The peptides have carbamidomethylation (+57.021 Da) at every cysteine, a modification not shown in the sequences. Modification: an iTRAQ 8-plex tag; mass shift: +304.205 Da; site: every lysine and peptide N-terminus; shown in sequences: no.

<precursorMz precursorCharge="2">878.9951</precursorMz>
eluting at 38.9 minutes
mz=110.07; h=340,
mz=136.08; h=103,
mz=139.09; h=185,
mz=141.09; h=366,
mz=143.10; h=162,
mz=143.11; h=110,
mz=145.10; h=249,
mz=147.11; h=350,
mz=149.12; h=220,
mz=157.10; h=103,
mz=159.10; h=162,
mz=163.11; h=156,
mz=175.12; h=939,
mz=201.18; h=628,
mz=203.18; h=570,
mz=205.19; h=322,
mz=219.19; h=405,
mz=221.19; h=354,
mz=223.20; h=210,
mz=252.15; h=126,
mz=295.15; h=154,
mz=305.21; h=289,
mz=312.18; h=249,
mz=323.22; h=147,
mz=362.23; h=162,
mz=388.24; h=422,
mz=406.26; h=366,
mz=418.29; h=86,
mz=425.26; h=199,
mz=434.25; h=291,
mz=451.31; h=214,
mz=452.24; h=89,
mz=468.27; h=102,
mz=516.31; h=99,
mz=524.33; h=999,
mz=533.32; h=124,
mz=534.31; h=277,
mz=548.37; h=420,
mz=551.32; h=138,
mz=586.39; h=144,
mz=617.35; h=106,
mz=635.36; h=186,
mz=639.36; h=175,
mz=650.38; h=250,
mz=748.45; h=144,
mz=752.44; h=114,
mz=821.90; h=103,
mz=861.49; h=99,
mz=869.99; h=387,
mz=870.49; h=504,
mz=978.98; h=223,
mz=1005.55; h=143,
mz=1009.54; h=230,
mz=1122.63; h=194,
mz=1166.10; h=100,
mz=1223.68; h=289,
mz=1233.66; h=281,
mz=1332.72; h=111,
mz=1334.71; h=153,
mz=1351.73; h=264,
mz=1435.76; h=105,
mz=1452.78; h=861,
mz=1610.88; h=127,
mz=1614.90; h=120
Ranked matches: {"TQTLEQIDVIHR": 0.99}
Calculated mass: 1755.9786 Da | Intensity explained: 42% | Bond coverage: 10 of 11 | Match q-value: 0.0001
Annotation: y4+ 524.33, y1+ 175.12, parent-NH3++ 870.49, parent-H2O++ 869.99, b1+ 406.26, H immonium 110.07, y10+ 1223.68, b8+ 1233.66, b2+ 534.31, y11+ 1351.73, y2+ 312.18, y8+ 1009.54, y3+ 425.26, y9+ 1122.63, b3+ 635.36, y5+ 639.36, y2-NH3+ 295.15, y11-NH3+ 1334.71, b4+ 748.45, b6+ 1005.55, y6+ 752.44, b3-H2O+ 617.35, b2-H2O+ 516.31

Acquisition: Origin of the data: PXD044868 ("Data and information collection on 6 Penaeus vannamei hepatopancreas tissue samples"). Sample species: Penaeus vannamei. Recorded for this sample: material: hepatopancreas; treatment: white spot syndrome virus infection; time: 12 h post infection. Protein cleavage by trypsin. Measured on Q Exactive HF.